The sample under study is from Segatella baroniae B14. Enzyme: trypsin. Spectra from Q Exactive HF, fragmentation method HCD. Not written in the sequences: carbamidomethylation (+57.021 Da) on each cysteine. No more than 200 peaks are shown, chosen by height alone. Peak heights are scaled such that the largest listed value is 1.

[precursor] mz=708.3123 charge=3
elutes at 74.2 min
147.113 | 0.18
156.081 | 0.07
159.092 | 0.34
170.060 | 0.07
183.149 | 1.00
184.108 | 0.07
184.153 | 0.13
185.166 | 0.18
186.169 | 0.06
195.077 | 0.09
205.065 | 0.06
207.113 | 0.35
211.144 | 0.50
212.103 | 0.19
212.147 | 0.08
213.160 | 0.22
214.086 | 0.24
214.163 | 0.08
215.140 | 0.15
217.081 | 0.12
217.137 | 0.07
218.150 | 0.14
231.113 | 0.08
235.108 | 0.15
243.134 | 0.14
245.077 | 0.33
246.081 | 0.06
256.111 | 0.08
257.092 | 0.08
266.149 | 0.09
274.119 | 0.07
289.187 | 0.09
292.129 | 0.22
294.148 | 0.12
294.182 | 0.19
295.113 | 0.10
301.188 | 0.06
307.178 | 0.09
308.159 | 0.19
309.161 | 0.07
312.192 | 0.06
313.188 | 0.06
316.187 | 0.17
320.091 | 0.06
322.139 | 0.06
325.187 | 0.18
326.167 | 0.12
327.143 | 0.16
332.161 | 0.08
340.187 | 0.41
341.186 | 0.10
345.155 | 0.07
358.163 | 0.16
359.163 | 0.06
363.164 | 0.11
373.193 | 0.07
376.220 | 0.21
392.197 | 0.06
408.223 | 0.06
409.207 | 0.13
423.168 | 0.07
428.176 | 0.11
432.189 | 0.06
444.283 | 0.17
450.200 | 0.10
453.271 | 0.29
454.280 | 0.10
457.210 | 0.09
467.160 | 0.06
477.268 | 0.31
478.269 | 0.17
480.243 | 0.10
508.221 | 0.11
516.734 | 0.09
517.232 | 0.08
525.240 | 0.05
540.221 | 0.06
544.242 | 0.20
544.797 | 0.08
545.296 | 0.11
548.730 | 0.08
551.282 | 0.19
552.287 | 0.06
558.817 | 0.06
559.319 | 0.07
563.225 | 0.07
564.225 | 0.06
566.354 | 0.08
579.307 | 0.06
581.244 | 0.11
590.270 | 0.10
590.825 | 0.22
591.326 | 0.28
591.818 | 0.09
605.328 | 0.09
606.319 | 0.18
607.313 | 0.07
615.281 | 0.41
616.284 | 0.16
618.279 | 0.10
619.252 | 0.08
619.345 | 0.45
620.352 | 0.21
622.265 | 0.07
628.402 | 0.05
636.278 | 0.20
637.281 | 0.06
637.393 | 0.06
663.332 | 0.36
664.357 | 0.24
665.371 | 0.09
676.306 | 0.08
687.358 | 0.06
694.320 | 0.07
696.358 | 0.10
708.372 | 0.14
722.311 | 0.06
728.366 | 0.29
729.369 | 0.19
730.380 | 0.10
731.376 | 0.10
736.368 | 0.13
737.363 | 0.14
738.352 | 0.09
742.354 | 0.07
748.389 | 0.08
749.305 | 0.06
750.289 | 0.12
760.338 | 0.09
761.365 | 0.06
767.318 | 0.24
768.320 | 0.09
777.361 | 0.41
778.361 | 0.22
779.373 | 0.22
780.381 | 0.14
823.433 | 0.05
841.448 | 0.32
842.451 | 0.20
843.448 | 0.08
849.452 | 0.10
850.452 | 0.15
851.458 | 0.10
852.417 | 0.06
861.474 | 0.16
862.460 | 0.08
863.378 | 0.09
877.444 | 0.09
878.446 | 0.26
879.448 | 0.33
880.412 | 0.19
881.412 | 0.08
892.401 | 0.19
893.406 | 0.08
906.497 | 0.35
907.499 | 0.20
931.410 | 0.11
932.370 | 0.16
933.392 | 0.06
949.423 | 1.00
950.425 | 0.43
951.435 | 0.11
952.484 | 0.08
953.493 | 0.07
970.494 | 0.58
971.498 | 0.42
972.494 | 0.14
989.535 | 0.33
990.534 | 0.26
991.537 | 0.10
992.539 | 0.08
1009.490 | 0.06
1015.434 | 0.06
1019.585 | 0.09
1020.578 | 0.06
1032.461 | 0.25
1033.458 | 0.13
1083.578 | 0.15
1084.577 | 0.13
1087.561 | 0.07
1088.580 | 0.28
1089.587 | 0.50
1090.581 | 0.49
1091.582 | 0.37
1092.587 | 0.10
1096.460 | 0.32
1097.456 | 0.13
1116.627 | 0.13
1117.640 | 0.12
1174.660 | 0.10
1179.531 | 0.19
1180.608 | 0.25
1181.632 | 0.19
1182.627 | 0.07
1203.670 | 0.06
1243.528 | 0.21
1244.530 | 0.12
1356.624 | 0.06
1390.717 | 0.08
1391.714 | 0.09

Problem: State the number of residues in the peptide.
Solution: Residue count: 19.

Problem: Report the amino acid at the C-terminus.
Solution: That is lysine (K).

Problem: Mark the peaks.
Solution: 949.423 y10, 950.425 y10 isotope, 663.332 y7, 159.092 immonium W, 1096.460 y11, 477.268 y5, 1032.461 y11-CH4SO, 767.318 b6, 1243.528 y12, 376.220 y4, 636.278 b5, 1179.531 y12-CH4SO, 892.401 y9, 147.113 y1, 478.269 y5 isotope, 327.143 b3-H2O, 218.150 y2, 1033.458 y11-CH4SO isotope, 1097.456 y11 isotope, 1244.530 y12 isotope, 750.289 b6-NH3, 363.164 int. AYQ, 508.221 b4, 951.435 y10 2nd isotope, 931.410 y10-H2O, 590.270 y12-CH4SO^2+, 450.200 int. SAYQ, 289.187 y3, 768.320 b6 isotope, 863.378 b7-NH3, 516.734 y11-CH4SO^2+, 517.232 y11-CH4SO^2+ isotope, 893.406 y9 isotope, 256.111 b2-H2O, 548.730 y11^2+, 619.252 b5-NH3, 622.265 y12^2+, 423.168 int. YQM, 345.155 b3, 373.193 int. QML, 274.119 b2, 540.221 y11-NH3^2+, 322.139 int. SAY, 467.160 int. FM[+15.9949]GD, 637.281 b5 isotope, 1356.624 y13, 749.305 b6-H2O, 320.091 int. M[+15.9949]GD

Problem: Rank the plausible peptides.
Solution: WSAYQMLFM[+15.9949]GDNGETSAAK, probability 99%

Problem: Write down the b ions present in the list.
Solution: b2, b3, b4, b5 and b6.

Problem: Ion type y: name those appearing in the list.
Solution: y1, y2, y3, y4, y5, y7, y9, y10, y11, y12 and y13.

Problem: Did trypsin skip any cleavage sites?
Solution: It has none.